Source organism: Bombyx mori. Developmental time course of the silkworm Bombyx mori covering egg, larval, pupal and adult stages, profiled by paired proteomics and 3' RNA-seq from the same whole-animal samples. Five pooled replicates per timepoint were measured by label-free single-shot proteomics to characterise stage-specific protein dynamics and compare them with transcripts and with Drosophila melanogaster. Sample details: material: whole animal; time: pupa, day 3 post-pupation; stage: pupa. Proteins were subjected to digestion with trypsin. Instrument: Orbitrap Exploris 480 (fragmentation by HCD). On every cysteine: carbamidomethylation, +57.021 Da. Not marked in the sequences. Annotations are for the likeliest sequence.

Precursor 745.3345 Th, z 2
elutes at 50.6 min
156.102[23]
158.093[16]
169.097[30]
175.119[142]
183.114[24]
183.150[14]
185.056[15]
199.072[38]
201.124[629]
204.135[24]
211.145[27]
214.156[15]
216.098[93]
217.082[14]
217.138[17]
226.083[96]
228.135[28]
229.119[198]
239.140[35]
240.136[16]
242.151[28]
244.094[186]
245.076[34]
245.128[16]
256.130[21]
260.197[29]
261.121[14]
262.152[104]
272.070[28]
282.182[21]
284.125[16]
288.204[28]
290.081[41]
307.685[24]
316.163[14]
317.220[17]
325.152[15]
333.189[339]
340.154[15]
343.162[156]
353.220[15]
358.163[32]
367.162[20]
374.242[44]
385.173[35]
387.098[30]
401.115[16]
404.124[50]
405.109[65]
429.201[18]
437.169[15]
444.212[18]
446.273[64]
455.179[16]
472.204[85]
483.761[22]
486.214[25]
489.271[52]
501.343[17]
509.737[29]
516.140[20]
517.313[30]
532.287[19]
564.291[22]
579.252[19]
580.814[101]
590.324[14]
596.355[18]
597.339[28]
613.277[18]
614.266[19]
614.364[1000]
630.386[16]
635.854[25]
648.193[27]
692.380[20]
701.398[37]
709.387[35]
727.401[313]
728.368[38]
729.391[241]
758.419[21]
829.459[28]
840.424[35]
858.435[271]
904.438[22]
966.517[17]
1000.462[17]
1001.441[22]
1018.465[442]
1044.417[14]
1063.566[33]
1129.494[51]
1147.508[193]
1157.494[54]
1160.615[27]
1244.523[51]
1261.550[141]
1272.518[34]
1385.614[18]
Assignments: 175.119: y1 +R, 262.152: y2 +S, 333.189: y3 +A, 446.273: y4 +I, 517.313: y5 +A, 614.364: y6 +P, 307.685: y6 2+, 729.391: y7 +D, 858.435: y8 +E, 1018.465: y9 +C, 509.737: y9 2+, 1147.508: y10 +E, 1261.550: y11 +N, 229.119: b2 +DI, 343.162: b3 +N, 472.204: b4 +E, 158.093: y1-NH3, 245.128: y2-NH3, 316.163: y3-NH3, 596.355: y6-H2O, 597.339: y6-NH3, 840.424: y8-H2O, 1000.462: y9-H2O, 1001.441: y9-NH3, 1129.494: y10-H2O, 1244.523: y11-NH3, 325.152: b3-H2O, 455.179: b4-NH3, 201.124: a2, 444.212: a4, 169.097: internal PA, 216.098: internal NE-CO, 217.082: internal ED-CO, 226.083: internal NE-H2O, 228.135: internal IN, 244.094: internal NE, 245.076: internal ED, 272.070: internal EC-H2O, 282.182: internal PAI, 284.125: internal DPA, 290.081: internal EC, 353.220: internal PAIA, 387.098: internal CED-H2O, 404.124: internal NEC, 405.109: internal CED
Peptide call: DINECEDPAIASR (very high)
Modified residues: only the fixed ones
Precursor mass error: +2.0 ppm
Share of listed intensity explained: 75%
Backbone bonds with an ion: 11 of 12
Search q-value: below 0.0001
Source protein: Dumpy (692894, A0A8R2QU45)
Position in protein: 161-173
Neutral mass: 1488.654 Da
Residues whose order the peaks leave open: D1-I2